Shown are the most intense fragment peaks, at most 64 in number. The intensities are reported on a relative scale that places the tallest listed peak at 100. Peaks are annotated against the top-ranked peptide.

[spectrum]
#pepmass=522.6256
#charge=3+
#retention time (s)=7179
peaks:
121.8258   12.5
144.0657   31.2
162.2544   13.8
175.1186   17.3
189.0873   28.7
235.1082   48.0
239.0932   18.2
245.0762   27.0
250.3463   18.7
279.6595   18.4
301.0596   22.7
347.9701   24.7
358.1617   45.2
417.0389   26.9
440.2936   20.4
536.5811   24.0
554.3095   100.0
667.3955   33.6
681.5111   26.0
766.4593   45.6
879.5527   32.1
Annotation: 175.1186: y_1+ +R, 554.3095: y_4+ +HLE, 667.3955: y_5+ +L, 766.4593: y_6+ +V, 879.5527: y_7+ +L, 189.0873: a_2+, 358.1617: internal-IED
What it could be:
  DTIEDILVLHLER, 90%
Mods: none
Molecular formula: C69H116N18O23
Monoisotopic mass: 1564.8461 Da
Protein match: Type II inositol 1,4,5-trisphosphate 5-phosphatase (Inpp5b, Q8K337)
Measured neutral mass: 1564.855 Da
Stretches of unproven order: D1-I6, H10-E12

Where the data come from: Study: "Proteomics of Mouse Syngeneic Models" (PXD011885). Source species: Mus musculus. Ten commonly used mouse syngeneic tumor models were characterised by proteomics, alongside genomics and transcriptomics, to compare them with human tumors for immuno-oncology model selection. Cells grown in vitro and tumors grown in immunocompetent strain-matched mice were split into membrane-enriched and soluble fractions. These runs are membrane fractions, one per model. Experimental condition: strain: EL4; tumor type: T cell lymphoma; extract: membrane-enriched fraction. Enzyme used for proteolysis: trypsin. MS instrument: Q Exactive | fragmentation: HCD.